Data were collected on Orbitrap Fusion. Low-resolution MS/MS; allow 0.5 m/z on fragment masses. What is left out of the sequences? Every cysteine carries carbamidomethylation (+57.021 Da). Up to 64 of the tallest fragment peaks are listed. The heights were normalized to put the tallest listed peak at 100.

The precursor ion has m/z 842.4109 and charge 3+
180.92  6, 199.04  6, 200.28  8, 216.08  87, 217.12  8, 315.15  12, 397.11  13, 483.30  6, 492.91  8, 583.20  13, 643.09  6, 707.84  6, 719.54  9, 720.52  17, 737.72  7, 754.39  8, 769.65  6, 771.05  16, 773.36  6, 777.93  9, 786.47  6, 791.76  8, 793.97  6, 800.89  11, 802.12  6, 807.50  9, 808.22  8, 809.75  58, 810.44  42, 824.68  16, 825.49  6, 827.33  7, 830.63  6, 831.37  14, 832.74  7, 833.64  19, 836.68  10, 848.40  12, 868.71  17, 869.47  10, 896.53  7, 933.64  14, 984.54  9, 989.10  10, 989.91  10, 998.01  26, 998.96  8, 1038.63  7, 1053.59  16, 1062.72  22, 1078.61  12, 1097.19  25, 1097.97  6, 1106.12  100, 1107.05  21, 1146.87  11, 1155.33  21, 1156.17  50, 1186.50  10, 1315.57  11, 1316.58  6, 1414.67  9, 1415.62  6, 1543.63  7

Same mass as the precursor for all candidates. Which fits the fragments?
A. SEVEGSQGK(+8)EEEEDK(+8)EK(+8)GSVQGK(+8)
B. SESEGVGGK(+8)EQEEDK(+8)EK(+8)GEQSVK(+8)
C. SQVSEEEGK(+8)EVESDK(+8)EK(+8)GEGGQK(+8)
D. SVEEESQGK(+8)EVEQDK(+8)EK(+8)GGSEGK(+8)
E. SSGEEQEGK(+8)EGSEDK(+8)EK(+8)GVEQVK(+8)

Candidate C: SQVSEEEGK(+8)EVESDK(+8)EK(+8)GEGGQK(+8). Matched b and y ions by option: 10 for A, 4 for B, 21 for C, 8 for D and 1 for E.

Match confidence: secure, 99%
Peak assignments: 1106.12 y20++ | 216.08 b2 | 998.01 y18++ | 1097.19 y20-H2O++ | 1062.72 y19++ | 1155.33 y21++ | 868.71 y16++ | 771.05 y21+++ or b14++ | 1053.59 y19-H2O++ | 831.37 y8-NH3 or y15-H2O++ | 933.64 y17++ | 583.20 y6 | 397.11 y4 | 315.15 b3 | 848.40 y8 | 1315.57 y12 | 989.10 y18-H2O++ | 1186.50 y11 or b22++ | 836.68 precursor-H2O+++ | 984.54 y9 | 1414.67 y13 | 719.54 y7 | 492.91 y9++ | 737.72 y20+++ | 1543.63 y14 | 707.84 y13++ | 1316.58 y12 isotope | 1415.62 y13 isotope